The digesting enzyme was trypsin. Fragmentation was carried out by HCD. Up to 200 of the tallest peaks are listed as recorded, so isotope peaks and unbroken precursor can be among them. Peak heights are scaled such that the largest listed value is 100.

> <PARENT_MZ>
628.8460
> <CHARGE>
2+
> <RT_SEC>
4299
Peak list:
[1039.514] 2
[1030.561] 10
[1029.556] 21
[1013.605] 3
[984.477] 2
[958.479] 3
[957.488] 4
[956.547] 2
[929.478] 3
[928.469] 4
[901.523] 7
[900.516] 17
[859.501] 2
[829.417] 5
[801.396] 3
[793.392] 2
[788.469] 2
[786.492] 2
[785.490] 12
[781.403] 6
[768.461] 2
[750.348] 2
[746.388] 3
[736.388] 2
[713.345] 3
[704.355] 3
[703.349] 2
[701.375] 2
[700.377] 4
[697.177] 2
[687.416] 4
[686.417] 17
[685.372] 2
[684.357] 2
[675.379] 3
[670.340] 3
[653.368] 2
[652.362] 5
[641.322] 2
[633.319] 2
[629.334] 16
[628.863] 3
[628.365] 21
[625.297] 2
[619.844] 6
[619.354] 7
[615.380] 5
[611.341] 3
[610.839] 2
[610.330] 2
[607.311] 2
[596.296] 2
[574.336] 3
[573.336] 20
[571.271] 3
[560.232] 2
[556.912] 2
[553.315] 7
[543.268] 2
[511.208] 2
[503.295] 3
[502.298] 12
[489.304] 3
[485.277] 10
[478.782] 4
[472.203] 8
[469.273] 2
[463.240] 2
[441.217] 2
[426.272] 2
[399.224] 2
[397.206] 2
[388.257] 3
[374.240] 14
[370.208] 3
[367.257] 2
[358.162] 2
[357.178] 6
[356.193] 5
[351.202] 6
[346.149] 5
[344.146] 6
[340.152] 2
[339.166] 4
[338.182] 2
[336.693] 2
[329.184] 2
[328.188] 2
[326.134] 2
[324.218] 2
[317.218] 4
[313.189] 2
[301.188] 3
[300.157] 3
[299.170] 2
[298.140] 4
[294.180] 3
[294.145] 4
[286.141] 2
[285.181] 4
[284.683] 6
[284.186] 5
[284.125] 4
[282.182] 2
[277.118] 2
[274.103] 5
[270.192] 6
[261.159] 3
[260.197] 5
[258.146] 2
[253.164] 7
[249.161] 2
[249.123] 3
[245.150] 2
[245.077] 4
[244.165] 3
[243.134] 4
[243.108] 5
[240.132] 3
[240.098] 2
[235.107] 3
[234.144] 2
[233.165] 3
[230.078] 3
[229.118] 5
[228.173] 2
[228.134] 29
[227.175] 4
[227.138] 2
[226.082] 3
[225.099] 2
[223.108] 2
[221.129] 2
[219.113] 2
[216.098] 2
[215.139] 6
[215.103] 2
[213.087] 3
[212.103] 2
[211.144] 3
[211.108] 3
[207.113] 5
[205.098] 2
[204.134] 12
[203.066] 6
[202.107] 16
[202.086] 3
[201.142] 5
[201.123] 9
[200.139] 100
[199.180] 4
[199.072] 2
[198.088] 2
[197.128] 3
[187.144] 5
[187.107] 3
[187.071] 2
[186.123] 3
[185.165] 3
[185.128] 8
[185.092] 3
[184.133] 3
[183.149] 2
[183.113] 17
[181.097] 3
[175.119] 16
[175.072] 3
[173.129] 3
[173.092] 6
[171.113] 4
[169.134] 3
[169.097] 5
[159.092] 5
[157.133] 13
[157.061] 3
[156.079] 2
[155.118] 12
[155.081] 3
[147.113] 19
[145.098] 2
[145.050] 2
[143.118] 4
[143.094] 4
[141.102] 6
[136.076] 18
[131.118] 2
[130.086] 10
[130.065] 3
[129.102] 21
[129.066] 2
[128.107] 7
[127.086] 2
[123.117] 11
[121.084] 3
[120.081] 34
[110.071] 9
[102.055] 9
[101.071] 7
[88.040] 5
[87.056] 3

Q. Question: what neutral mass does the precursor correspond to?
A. Applying (m/z − 1.00728) × 2 yields 1255.677 Da.

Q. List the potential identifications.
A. EDLNVLAQNLK
How sure: high, 99%

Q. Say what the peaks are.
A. 147.113 -> y1; 260.197 -> y2; 374.240 -> y3; 502.298 -> y4; 573.336 -> y5; 686.417 -> y6; 785.490 -> y7; 245.077 -> b2; 358.162 -> b3; 472.203 -> b4; 571.271 -> b5; 684.357 -> b6; 129.102 -> y1-H2O; 130.086 -> y1-NH3; 768.461 -> y7-NH3; 340.152 -> b3-H2O; 102.055 -> a1; 619.844 -> p-H2O²⁺; 87.056 -> imm N; 88.040 -> imm D; 101.071 -> imm Q; 574.336 -> y5 iso1; 687.416 -> y6 iso1; 786.492 -> y7 iso1

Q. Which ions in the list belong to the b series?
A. b2, b3, b4, b5 and b6.